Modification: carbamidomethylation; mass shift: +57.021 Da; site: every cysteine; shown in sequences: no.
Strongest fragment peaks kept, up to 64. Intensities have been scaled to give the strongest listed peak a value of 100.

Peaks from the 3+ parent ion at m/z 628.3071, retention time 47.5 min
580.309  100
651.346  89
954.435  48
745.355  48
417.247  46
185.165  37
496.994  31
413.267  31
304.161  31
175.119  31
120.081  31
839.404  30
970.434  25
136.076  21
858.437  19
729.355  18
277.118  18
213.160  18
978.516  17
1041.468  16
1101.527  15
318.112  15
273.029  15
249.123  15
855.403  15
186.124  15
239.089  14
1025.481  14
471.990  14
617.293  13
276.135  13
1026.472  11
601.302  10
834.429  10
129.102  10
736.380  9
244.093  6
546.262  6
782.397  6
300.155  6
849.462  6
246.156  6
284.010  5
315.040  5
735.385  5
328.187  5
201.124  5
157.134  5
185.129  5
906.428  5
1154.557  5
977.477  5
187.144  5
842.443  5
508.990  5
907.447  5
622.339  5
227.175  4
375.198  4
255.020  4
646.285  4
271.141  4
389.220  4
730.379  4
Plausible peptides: {"LVDM[Oxidation]AAQIADGMAYIER": "strong, 90%", "LVDMAAQIADGM[Oxidation]AYIER": "very weak, 10%"}
The fragments leave the site open.
Modified residues: oxidation on M4
Elemental formula: C80H131N21O27S2
Mass error: +1.6 ppm
Bonds covered: 14 of 16
Source protein: Tyrosine-protein kinase Yes (YES1, P07947)
Neutral mass: 1881.899 Da
Order not fixed by the main ion series: L1-V2, M4-A5
Annotated peaks (top candidate): immonium Y (136.076) | int. IA-CO (157.134) | y1+ (175.119) | int. IA (185.129) | a2+ (185.165) | b2+ (213.160) | int. ADG (244.093) | int. AAQ (271.141) | int. IAD (300.155) | y2+ (304.161) | b3+ (328.187) | y3+ (417.247) | b5+ (546.262) | y4+ (580.309) | b6+ (617.293) | y5+ (651.346) | b7+ (745.355) | y7+ (839.404) | b8+ (858.437) | y8+ (954.435) | y9+ (1025.481) | b11+ (1101.527)

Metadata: The specimen is from Homo sapiens. Dissociation method: HCD.